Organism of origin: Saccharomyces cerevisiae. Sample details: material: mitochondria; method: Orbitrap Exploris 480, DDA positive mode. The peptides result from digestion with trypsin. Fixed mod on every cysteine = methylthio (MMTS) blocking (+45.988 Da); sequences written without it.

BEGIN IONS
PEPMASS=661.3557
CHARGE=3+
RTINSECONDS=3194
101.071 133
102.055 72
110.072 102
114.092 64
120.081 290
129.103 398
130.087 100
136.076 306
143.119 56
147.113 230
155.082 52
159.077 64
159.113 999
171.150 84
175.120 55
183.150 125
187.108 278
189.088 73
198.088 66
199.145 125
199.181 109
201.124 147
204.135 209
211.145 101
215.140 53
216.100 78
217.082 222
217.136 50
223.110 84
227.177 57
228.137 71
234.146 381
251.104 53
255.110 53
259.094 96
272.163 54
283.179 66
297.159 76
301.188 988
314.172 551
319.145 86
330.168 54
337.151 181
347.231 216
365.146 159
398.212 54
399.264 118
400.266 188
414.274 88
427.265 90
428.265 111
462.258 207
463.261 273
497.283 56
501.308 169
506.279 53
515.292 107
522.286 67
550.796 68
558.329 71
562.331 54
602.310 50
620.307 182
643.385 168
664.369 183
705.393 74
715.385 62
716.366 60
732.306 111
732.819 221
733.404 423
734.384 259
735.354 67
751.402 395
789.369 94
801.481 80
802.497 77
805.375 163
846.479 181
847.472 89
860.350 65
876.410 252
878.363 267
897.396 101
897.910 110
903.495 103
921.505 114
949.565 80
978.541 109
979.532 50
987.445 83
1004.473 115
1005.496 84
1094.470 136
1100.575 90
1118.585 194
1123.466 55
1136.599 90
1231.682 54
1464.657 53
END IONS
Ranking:
1) KFNTEIIGTGGLSYSLPGK, probability 99%
PTMs: none | Theoretical neutral mass: 1981.0520 Da | Mass error: -3.4 ppm | Explained intensity: 39% | Cleavages seen: 13 of 18 | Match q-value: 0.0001 | Source protein: Small ribosomal subunit protein bS1m (MRP51, Q02950) | Taxon: Saccharomyces cerevisiae | Residues whose order the peaks leave open: K1-E5
Fragment ions:
102.055 → imm E
120.081 → imm F
129.103 → y1-H2O
130.087 → y1-NH3
136.076 → imm Y
147.113 → y1
187.108 → y2-NH3
198.088 → GTG-H2O internal
204.135 → y2
216.100 → GTG internal
228.137 → GGL internal
272.163 → IGT internal
283.179 → y3-H2O
301.188 → y3
414.274 → y4
501.308 → y5
522.286 → b10-H2O²⁺
550.796 → b11-H2O²⁺
620.307 → b5
664.369 → y6
715.385 → b6-H2O
716.366 → b6-NH3
734.384 → y7-NH3
751.402 → y7
846.479 → b7
847.472 → y8-NH3
903.495 → b8
921.505 → y9
978.541 → y10
1100.575 → b11-H2O
1118.585 → b11
1136.599 → y12
1231.682 → b12